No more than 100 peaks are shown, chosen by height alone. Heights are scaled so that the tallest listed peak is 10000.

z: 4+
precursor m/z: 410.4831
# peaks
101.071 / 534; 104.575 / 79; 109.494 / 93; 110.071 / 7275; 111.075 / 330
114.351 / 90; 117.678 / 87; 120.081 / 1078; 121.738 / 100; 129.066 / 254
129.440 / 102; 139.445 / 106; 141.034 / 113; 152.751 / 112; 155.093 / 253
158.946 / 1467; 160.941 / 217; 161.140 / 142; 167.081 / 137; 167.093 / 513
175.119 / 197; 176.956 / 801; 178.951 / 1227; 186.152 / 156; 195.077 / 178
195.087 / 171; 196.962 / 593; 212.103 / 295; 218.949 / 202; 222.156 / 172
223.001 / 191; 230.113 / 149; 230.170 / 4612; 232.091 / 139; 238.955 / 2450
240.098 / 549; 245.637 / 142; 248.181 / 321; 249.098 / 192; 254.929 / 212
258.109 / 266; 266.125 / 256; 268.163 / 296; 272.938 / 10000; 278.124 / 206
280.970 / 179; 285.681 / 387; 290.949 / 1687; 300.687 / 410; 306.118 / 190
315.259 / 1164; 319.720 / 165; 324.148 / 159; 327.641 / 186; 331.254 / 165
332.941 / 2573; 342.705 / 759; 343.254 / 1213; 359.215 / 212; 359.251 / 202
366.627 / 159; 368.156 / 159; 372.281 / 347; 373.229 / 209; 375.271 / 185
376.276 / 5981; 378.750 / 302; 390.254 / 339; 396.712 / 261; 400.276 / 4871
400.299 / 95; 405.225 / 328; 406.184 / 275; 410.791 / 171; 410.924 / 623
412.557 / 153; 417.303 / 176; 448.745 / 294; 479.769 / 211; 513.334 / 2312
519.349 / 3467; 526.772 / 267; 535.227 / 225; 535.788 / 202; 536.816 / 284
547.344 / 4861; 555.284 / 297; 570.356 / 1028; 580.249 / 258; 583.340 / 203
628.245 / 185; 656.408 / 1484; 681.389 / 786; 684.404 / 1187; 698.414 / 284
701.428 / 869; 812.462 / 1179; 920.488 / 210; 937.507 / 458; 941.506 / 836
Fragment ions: y(1) 376.276 | y(2) 513.334 | y(3) 570.356 | y(3)^2 285.681 | y(4) 698.414 | b(1) 343.254 | b(2) 400.276 | b(3) 547.344 | b(4) 684.404 | b(4)^2 342.705 | b(5) 812.462 | b(6) 941.506 | y(1)-17 359.251 | y(4)-17 681.389 | y(5)-18^2 405.225 | y(6)-18 937.507 | b(7)-17^2 526.772 | b(8)-17^2 555.284 | a(1) 315.259 | a(2) 372.281 | a(3) 519.349 | a(4) 656.408 | internal-GH-28 167.093 | internal-GH 195.087 | internal-QE-28 230.113 | internal-QE-18 240.098 | internal-QE 258.109 | internal-HQ 266.125 | Q immonium 101.071 | H immonium 110.071 | F immonium 120.081 | intact tag 230.170 | H immonium iso1 111.075
Putative IDs:
* [TMT6plex]-IGFHQEQGHK[TMT6plex]: 99%
PTMs: a TMT 6/10/11-plex tag on the N-terminus and a TMT 6/10/11-plex tag on K10
Elemental formula: C68[13C]8H117N19[15N]2O19
Precursor mass error: -0.7 ppm
Share of listed intensity explained: 60%
Source protein: Thiopurine S-methyltransferase (TPMT, Q8HX86)
Position in protein: 38-47
Organism: Canis lupus
Observed mass: 1637.903 Da
Stretches of unproven order: none

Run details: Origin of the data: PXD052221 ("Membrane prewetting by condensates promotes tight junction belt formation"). Origin (species): Canis lupus familiaris. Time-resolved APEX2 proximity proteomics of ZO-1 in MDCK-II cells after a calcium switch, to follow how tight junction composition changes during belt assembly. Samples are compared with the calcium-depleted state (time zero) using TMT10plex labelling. Sample details: strain: MDCK-II. Proteins were digested with trypsin. The instrument was Orbitrap Fusion Lumos.